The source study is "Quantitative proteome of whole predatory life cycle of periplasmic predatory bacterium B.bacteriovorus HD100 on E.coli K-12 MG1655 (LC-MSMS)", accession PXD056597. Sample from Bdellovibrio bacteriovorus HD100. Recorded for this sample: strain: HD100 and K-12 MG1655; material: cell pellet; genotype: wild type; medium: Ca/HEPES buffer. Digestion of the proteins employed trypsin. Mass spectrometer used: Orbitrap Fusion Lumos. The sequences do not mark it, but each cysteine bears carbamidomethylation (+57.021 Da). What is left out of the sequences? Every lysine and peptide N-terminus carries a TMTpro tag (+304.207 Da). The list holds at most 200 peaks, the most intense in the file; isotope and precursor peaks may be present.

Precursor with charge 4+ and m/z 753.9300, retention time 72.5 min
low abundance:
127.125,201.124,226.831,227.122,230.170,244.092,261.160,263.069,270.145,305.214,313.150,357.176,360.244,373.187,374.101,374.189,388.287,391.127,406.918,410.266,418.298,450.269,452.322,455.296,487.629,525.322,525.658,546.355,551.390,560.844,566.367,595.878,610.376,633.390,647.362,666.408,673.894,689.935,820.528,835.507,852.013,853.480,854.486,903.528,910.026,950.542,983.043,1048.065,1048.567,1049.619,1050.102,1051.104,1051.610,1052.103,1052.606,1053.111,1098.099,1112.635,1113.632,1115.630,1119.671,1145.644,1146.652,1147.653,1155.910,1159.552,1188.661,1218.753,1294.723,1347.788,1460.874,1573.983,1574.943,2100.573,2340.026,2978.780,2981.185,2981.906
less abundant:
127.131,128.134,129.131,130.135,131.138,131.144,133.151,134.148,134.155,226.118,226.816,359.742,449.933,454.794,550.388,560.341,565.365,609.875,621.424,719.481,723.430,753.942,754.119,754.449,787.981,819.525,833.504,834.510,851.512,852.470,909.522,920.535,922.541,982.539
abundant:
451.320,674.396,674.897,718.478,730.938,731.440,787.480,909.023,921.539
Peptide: GNKPNVELIQDM[Oxidation]MVTPAVK, 0.98
Monoisotopic mass: 3011.6969 Da
Precursor error: -2.0 ppm
Explained intensity: 67%
Cleavages seen: 15 of 18
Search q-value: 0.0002
Observed mass: 3011.691 Da
Ions assigned: 127.125 (tag reporter), 127.131 (tag reporter), 128.134 (tag reporter), 129.131 (tag reporter), 130.135 (tag reporter), 131.138 (tag reporter), 131.144 (tag reporter), 133.151 (tag reporter), 134.148 (tag reporter), 134.155 (tag reporter), 201.124 (int. VT), 244.092 (int. QD), 263.069 (int. DM[Oxidation]), 270.145 (int. TPA), 305.214 (whole tag), 357.176 (int. IQD), 359.742 (y4++), 360.244 (y4++ iso1), 391.127 (int. QDM[Oxidation]), 410.266 (y5++), 451.320 (y1+), 452.322 (y1+ iso1), 454.794 (b3++), 455.296 (b3++ iso1), 525.322 (y7++), 550.388 (y2+), 551.390 (y2+ iso1), 560.341 (b5++), 560.844 (b5++ iso1), 609.875 (b6++), 610.376 (b6++ iso1), 621.424 (y3+), 674.396 (b7++), 674.897 (b7++ iso1), 718.478 (y4+), 719.481 (y4+ iso1), 730.938 (b8++), 731.440 (b8++ iso1), 787.480 (b9++), 787.981 (b9++ iso1), 819.525 (y5+), 820.528 (y5+ iso1), 851.512 (b10++), 852.013 (b10++ iso1), 909.023 (b11++), 909.522 (b11++ iso1), 910.026 (b11++ iso2), 982.539 (b12++), 983.043 (b12++ iso1), 1048.065 (b13++), 1048.567 (b13++ iso1), 1119.671 (b5+), 1218.753 (b6+), 1347.788 (b7+), 1460.874 (b8+)
Further peaks fit a co-eluting peptide: LQSTVSPQFLEGTNK, 3+, precursor 753.10. Ions: 546.355 (b2+), 565.365 (y2+), 633.390 (b3+), 666.408 (y3+), 723.430 (y4+), 833.504 (b5+), 852.470 (y5+), 920.535 (b6+), 1145.644 (b8+)